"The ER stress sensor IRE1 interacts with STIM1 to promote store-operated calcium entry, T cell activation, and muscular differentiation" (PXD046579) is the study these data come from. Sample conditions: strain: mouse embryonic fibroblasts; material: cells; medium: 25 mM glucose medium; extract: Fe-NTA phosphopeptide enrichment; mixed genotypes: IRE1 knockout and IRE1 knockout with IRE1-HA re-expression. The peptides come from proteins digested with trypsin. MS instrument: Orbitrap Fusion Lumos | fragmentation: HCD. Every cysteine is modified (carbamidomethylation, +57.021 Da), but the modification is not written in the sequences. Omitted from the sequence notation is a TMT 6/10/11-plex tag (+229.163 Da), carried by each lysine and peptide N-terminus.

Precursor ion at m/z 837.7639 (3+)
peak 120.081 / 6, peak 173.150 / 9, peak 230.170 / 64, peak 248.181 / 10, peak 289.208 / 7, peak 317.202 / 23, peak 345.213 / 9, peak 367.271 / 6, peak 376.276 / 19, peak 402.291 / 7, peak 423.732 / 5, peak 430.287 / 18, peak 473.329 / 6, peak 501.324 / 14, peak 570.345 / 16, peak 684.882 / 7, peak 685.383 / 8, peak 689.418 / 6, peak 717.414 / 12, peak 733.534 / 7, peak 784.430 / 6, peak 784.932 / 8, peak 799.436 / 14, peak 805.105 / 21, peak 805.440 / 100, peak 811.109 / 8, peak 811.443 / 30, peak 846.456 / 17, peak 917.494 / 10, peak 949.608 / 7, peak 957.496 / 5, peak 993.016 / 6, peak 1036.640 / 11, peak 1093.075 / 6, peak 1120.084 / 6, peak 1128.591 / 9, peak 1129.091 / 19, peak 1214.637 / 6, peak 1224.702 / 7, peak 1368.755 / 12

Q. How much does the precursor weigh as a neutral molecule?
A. Computed: 2510.270 Da. Method: (m/z − 1.00728) × 3.

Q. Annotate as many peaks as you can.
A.
  376.28 y1
  733.53 y2
  367.27 y2 2+
  949.61 y4
  1036.64 y5
  1224.70 y7
  1368.76 y9
  684.88 y9 2+
  784.43 y11 2+
  317.20 b1
  430.29 b2
  501.32 b3
  570.35 b4-H3PO4
  717.41 b5-H3PO4
  846.46 b6-H3PO4
  917.49 b7-H3PO4
  289.21 a1
  402.29 a2
  473.33 a3
  805.11 precursor-H3PO4 3+
  120.08 imm(F)
  230.17 whole tag
  685.38 y9 2+ isotope
  784.93 y11 2+ isotope

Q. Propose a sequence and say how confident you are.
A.
1. SLAS(ph)FEAQGSGMSSEKK (confidence 0.99)

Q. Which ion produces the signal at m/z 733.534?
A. The ion at m/z 733.534 is y2, corresponding to the last 2 residues (KK), charge 1+.

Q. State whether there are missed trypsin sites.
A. Number missed: 1, directly after K16.

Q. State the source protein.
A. Protein ITPRID2 (Itprid2, Q922B9), residues 664 to 680.

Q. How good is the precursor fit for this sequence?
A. The mass error is +0.1 ppm, as the calculated m/z is 837.7638.